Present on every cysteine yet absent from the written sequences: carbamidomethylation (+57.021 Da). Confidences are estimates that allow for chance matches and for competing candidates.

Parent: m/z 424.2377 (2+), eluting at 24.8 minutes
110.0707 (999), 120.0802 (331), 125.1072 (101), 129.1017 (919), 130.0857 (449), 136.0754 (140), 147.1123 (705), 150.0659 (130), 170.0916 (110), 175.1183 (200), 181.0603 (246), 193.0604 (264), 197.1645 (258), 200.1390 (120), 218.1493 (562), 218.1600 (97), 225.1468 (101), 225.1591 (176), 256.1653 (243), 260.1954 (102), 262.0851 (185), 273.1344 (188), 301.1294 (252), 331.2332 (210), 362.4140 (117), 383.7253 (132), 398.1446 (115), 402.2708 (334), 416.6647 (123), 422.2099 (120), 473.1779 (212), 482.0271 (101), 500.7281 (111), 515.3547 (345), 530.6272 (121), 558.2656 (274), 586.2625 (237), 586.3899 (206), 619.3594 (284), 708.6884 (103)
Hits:
1. NM[+15.9949]AIAIAK, very high
Elemental formula: C36H66N10O11S
Monoisotopic mass: 846.4633 Da
Error: -2.9 ppm
Share of listed intensity explained: 43%
Protein match: Short-chain dehydrogenase/reductase SDR (Fjoh_4280, A5FBX9)
Position in protein: 20-27
Taxon: Flavobacterium johnsoniae
Observed mass: 846.461 Da
Order not fixed by the main ion series: N1-M2
Fragment annotation: 129.1017 y(1)-H2O, 147.1123 y(1), 218.1493 y(2), 130.0857 y(1)-NH3, 515.3547 y(5), 402.2708 y(4), 256.1653 int(AIA), 331.2332 y(3), 586.3899 y(6), 262.0851 b(2), 200.1390 y(2)-H2O

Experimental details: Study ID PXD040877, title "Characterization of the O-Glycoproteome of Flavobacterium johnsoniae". Species sampled: Flavobacterium johnsoniae UW101. Experimental condition: strain: UW101; extract: SDS-PAGE gel bands, trypsin digest. Protein cleavage by trypsin. Instrument of acquisition: Orbitrap Fusion Lumos.